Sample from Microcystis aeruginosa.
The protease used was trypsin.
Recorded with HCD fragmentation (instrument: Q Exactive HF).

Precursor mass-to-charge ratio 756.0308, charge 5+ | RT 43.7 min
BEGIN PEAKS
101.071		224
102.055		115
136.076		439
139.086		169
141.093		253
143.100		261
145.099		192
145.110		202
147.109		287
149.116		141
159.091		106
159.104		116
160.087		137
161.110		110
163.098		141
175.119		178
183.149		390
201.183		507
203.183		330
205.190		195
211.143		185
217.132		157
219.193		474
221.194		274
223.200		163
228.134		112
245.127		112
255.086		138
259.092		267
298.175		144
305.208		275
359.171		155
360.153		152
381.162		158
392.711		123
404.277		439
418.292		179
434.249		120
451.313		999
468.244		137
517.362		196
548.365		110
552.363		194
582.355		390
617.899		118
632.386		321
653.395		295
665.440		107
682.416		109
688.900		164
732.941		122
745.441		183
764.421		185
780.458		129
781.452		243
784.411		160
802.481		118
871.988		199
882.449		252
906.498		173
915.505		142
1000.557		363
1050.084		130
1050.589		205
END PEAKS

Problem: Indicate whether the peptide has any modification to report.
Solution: Yes. Present: an iTRAQ 8-plex tag on the N-terminus, deamidation on N3, an iTRAQ 8-plex tag on K6, deamidation on N10 and an iTRAQ 8-plex tag on K27.

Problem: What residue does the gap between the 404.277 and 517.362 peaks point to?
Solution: The gap amounts to 113.085; the matching residue is leucine or isoleucine (L/I) at residue mass 113.084.

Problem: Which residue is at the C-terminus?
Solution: K = lysine.

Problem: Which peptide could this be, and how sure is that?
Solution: [+304.2054]-VLN[+0.9840]GLK[+304.2054]ETYN[+0.9840]SLGVPISSTVQAIQAMK[+304.2054]
Match confidence: 0.98

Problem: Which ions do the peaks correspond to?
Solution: 101.07 = immonium Q, 102.06 = immonium E, 136.08 = immonium Y, 298.18 = PIS internal, 305.21 = tag ion, 404.28 = b1, 451.31 = y1, 517.36 = b2, 582.36 = y2, 617.90 = b6^2, 632.39 = b3, 653.40 = y3, 682.42 = b7^2, 732.94 = b8^2, 764.42 = y4-NH3, 781.45 = y4, 802.48 = b5, 871.99 = b10^2, 906.50 = b11-H2O^2, 915.51 = b11^2, 1000.56 = b13^2, 1050.08 = b14^2, 1050.59 = b14^2 isotope

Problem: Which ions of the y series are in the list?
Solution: y1, y2, y3 and y4.

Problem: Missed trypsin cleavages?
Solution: 1: after K6.

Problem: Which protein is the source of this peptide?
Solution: Allophycocyanin beta subunit (apcB, B0JRU8), residues 108 to 134.

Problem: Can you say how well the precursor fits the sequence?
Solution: Calculated m/z 756.0315 implies an error of -0.9 ppm.